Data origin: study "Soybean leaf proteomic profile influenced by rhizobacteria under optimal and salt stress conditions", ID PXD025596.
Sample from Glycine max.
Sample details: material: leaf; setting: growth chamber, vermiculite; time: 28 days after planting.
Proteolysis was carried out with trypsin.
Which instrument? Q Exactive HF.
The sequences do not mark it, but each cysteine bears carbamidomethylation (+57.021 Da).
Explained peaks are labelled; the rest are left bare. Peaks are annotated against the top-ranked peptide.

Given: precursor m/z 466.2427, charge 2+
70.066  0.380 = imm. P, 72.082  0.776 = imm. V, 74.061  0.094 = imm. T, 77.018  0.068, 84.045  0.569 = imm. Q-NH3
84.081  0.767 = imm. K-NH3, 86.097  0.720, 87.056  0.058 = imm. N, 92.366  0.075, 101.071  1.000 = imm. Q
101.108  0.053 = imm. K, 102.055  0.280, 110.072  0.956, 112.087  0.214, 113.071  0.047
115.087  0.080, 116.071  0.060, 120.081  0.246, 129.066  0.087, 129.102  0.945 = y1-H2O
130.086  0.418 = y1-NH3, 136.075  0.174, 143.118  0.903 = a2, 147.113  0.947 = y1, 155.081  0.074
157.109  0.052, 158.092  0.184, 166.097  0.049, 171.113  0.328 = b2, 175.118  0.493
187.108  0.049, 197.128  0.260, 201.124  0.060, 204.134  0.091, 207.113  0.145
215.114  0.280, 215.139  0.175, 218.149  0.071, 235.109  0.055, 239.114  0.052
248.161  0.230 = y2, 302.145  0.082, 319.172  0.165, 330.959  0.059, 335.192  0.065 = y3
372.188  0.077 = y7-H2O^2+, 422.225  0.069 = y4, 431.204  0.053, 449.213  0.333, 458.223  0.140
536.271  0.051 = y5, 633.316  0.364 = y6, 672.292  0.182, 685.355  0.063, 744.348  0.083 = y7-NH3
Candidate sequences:
#1 AVQPNSSTK 0.90
Molecular formula: C38H66N12O15 | Monoisotopic mass: 930.4771 Da | Intensity explained: 57% | Observed mass: 930.471 Da